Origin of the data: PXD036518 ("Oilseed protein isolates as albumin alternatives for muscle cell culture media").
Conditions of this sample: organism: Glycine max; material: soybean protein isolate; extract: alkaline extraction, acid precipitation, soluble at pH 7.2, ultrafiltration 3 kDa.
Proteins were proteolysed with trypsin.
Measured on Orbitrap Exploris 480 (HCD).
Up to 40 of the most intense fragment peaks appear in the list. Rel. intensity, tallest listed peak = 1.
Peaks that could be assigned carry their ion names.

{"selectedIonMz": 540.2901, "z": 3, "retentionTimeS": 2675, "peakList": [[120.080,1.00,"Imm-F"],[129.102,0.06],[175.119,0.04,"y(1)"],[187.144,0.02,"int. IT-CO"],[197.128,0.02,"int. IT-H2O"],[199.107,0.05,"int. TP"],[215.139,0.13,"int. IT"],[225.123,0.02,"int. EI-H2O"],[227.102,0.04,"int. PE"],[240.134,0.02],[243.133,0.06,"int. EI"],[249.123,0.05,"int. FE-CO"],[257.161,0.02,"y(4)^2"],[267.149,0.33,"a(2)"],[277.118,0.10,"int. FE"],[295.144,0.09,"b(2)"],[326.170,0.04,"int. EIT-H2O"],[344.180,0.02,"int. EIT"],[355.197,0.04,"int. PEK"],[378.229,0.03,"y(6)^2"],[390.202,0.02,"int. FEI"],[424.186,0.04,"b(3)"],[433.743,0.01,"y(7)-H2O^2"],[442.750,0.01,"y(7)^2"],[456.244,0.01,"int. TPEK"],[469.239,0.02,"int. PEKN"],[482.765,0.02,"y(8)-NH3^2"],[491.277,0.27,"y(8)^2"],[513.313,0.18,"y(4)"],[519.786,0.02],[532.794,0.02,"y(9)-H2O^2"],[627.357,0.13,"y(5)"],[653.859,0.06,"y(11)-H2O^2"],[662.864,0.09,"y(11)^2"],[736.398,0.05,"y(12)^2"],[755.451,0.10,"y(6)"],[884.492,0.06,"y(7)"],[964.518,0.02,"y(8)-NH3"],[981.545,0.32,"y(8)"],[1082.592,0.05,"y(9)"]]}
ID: FFEITPEKNPQLR
Match probability: 0.99
Next best: none
PTMs: none; Precursor error: -1.9 ppm; Bond coverage: 10 of 12